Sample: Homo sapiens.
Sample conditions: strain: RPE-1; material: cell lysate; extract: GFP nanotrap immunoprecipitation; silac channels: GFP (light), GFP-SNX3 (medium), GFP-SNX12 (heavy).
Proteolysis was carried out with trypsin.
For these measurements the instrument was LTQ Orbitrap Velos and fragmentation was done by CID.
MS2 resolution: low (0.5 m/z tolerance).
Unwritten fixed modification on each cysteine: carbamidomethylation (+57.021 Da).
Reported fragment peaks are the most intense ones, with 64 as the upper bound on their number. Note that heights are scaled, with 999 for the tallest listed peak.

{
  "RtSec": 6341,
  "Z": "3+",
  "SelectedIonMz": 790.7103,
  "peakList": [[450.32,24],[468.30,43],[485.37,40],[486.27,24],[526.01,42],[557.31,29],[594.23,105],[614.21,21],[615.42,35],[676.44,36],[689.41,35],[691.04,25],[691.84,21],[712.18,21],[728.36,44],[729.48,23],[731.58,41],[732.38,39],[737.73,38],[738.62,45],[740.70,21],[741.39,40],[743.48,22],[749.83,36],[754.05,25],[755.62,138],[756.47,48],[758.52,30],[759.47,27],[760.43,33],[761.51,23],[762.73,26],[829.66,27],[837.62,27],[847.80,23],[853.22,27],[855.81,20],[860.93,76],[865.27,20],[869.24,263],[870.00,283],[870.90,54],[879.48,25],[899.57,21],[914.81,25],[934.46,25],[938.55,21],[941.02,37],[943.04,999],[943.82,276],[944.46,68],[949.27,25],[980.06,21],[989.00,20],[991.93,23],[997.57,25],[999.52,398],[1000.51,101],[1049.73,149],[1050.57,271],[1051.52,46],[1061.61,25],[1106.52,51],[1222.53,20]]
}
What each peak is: 614.21: y5, 728.36: y6, 1050.57: y8, 1222.53: y10, 676.44: y11++, 869.24: y14++, 943.04: y15++, 999.52: y16++, 1049.73: y17++, 1106.52: y18++, 468.30: b5-H2O, 594.23: b11-H2O++, 729.48: y6 13C, 1051.52: y8 13C
Candidate peptides:
#1 ASLTLFCPEEGDWK(+8.01)NSNLDR(+10.01) (near certain)
Modifications: a heavy SILAC label on K14 and a heavy SILAC label on R20
Chemical formula: C89[13C]12H154N22[15N]6O35S
Error: +0.6 ppm
Explained intensity: 53%
Backbone bonds with an ion: 10 of 19
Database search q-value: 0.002
Source protein: Microtubule-associated protein 1B (MAP1B, P46821)
Protein's organism: Homo sapiens
Measured neutral mass: 2369.109 Da
Order not shown by the fragments: A1-S2, C7-E9, G11-D12, W13-K14, S16-R20